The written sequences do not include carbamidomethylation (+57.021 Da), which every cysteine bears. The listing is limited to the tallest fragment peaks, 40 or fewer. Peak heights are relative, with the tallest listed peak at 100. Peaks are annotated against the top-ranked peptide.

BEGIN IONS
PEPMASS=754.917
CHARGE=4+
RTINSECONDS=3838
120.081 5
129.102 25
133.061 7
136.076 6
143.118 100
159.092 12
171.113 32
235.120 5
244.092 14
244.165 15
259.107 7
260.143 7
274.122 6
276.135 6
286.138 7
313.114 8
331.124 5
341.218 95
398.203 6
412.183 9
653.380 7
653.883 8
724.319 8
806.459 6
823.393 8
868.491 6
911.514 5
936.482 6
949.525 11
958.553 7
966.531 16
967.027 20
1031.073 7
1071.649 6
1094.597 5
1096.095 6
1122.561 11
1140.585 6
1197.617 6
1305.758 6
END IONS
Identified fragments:
- 129.10: y1-H2O
- 136.08: immonium Y
- 143.12: a2
- 171.11: b2
- 235.12: int. PH
- 244.09: int. DQ
- 244.17: y2
- 260.14: int. MK
- 286.14: b3
- 313.11: int. DQS-H2O
- 331.12: int. DQS
- 341.22: y3
- 653.38: y11 2+
- 653.88: y11 2+ isotope
- 806.46: y21 3+
- 868.49: y23 3+
- 949.53: y25 3+
- 958.55: y8
- 966.53: y17 2+
- 967.03: y17 2+ isotope
- 1071.65: y9
- 1096.10: y19 2+
- 1305.76: y11
Interpretation: AVDQSVLLMKPEAELSPHLVYELLPPK
Conf.: high, 90%
Bonds covered: 11 of 26; Neutral mass: 3015.639 Da

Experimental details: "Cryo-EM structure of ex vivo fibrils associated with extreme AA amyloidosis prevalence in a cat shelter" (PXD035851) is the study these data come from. Sample origin: Felis catus. Conditions of this sample: strain: domestic short hair; material: kidney; health: AA amyloidosis with renal failure; setting: animal shelter. The enzyme used for digestion was trypsin. For these measurements the instrument was Q Exactive and fragmentation was done by HCD.